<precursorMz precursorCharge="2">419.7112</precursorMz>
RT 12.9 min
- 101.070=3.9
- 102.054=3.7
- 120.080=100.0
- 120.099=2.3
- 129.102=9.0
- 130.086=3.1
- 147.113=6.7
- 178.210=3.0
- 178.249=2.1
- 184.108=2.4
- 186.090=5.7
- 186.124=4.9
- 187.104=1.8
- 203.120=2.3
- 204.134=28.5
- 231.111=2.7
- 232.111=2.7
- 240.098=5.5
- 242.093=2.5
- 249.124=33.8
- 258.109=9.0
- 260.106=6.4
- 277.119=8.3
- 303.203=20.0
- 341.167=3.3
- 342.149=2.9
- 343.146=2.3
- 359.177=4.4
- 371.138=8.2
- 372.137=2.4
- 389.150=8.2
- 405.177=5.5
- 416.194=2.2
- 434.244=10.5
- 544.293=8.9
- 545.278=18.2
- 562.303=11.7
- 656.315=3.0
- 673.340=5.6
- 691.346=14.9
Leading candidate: FEQMVGK
Confidence: 99%
Modifications: none; Formula: C37H59N9O11S; Calculated mass: 837.4055 Da; Error: +2.8 ppm; Backbone bonds with an ion: 6 of 6; From protein: Uncharacterized protein (I4F81_012594, A0ACC3CJY5); Residues whose order the peaks leave open: none
Labelled peaks: 147.113: y1; 204.134: y2; 303.203: y3; 434.244: y4; 562.303: y5; 691.346: y6; 277.119: b2; 405.177: b3; 129.102: y1-H2O; 130.086: y1-NH3; 186.124: y2-H2O; 545.278: y5-NH3; 673.340: y6-H2O; 249.124: a2; 232.111: int(QM-CO); 240.098: int(EQ-H2O); 258.109: int(EQ); 260.106: int(QM); 359.177: int(QMV); 371.138: int(EQM-H2O); 389.150: int(EQM); 416.194: int(QMVG); 101.070: Q immonium; 102.054: E immonium; 120.080: F immonium

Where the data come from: The sample derives from Pyropia haitanensis. Cleaved with trypsin. The instrument was Orbitrap Fusion Lumos, and the fragmentation method was HCD.